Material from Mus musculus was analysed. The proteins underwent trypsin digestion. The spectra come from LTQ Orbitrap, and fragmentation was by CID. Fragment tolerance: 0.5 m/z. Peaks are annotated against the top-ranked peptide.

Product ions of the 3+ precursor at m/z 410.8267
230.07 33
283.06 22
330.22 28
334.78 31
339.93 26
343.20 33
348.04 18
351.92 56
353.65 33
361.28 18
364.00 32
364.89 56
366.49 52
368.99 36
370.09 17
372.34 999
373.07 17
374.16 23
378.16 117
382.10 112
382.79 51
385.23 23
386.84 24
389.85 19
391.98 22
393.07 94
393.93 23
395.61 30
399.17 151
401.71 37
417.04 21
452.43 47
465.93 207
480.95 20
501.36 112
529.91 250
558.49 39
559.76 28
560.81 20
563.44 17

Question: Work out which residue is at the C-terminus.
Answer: R = arginine.

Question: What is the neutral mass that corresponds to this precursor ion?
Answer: With 1.00728 as the proton mass, (m/z − 1.00728) × 3 = 1229.458 Da.

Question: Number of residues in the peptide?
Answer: Its length is 11 residues.

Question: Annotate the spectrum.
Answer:
343.20: y3 +PAR
382.10: y6(2+) +PRS[+79.9663]
465.93: y7(2+) +S[+79.9663]
501.36: y8(2+) +A
529.91: y9(2+) +G
372.34: y10(3+) +G
230.07: b3 +DGG
370.09: b5-98
395.61: b8-98(2+)
378.16: parent-98(3+)

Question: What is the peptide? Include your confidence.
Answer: DGGAS[+79.9663]PRS[+79.9663]PAR (secure, 99%)

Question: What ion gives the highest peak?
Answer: The identity of the m/z 372.34 peak is y10(3+): the last 10 residues (GGASPRSPAR), charge 3+.

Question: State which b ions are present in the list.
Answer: b3.